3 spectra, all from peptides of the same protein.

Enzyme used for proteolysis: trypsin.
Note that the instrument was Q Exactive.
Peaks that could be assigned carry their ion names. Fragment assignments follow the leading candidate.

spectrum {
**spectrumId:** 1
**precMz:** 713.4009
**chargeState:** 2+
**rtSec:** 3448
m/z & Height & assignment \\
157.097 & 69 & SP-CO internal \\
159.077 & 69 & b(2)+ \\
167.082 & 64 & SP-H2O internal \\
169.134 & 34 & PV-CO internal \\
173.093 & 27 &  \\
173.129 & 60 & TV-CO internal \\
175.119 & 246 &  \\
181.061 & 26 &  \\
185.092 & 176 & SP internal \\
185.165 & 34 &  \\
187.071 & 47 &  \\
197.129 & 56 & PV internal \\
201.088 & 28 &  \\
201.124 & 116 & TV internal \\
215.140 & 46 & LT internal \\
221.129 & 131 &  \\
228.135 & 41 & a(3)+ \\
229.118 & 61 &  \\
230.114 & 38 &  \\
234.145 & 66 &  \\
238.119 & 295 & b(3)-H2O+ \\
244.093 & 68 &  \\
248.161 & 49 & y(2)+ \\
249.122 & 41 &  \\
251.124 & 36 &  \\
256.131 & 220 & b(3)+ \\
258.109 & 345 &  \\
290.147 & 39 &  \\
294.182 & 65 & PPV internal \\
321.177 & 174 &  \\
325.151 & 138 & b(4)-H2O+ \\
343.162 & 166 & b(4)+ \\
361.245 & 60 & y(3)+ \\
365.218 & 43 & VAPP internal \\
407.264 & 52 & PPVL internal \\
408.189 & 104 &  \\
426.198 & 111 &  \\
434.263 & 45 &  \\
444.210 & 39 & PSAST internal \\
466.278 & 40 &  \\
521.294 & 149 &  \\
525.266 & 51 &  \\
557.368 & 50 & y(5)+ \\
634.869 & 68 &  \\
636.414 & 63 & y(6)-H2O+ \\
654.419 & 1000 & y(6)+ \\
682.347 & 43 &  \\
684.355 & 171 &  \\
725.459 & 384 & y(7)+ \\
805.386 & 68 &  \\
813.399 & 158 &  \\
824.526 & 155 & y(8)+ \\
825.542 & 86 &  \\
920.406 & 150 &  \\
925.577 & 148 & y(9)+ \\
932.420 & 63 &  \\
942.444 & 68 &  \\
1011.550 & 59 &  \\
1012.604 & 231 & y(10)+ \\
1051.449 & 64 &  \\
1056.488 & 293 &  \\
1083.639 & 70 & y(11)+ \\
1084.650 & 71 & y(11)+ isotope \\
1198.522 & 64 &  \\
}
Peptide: ASPSASTVAPPVLTK 0.99
Looks chimeric with: AGELNEEYSLSSK (2+), giving y(2)+ (234.145), b(3)+ (258.109), y(3)+ (321.177), y(4)+ (434.263), y(5)+ (521.294), y(6)+ (684.355), y(7)+ (813.399), y(8)+ (942.444), y(9)+ (1056.488)

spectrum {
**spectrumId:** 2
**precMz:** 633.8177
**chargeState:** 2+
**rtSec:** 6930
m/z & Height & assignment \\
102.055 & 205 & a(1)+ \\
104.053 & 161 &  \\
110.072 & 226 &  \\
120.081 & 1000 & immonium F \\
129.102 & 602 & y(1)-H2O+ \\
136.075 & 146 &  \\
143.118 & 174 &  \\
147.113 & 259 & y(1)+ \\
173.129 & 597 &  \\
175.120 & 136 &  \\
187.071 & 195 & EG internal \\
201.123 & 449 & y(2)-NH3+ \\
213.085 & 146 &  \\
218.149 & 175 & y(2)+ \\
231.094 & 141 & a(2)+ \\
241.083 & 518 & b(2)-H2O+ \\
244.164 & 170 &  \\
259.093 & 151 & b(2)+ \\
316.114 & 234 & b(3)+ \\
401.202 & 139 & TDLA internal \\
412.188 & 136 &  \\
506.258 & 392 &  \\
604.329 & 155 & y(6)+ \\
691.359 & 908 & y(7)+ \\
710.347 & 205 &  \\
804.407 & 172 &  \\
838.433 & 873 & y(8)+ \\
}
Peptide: EEGLFSGTDLAK 0.90

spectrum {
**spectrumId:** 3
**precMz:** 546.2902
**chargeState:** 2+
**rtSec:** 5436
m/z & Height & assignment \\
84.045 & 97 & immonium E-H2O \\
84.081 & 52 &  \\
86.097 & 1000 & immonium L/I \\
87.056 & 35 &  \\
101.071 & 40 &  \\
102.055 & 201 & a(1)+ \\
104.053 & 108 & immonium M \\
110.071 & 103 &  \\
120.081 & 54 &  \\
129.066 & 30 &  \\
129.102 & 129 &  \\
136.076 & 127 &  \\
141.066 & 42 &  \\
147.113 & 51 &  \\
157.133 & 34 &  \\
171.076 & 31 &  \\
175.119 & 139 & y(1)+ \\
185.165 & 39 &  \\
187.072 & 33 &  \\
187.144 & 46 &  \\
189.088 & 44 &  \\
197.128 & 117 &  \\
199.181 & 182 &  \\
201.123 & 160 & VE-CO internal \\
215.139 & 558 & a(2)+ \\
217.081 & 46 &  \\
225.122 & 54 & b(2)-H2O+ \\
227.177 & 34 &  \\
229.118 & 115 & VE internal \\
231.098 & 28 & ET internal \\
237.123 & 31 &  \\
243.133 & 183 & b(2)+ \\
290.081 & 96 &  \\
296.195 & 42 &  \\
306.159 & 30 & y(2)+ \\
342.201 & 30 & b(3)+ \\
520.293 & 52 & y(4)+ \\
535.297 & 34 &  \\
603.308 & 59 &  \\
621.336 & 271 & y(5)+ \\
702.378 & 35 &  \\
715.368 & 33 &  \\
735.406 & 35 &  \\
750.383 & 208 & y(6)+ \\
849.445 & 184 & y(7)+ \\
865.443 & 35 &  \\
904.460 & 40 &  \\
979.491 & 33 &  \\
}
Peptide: EIVETTIMR 0.99

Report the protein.
PDZ domain-containing protein (THAPSDRAFT_21595, B8BWS4, Thalassiosira pseudonana).

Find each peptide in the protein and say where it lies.
EIVETTIMR (558-566), EEGLFSGTDLAK (776-787), ASPSASTVAPPVLTK (1013-1027).

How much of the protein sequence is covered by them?
Coverage: 36 of 1129 residues, 3%.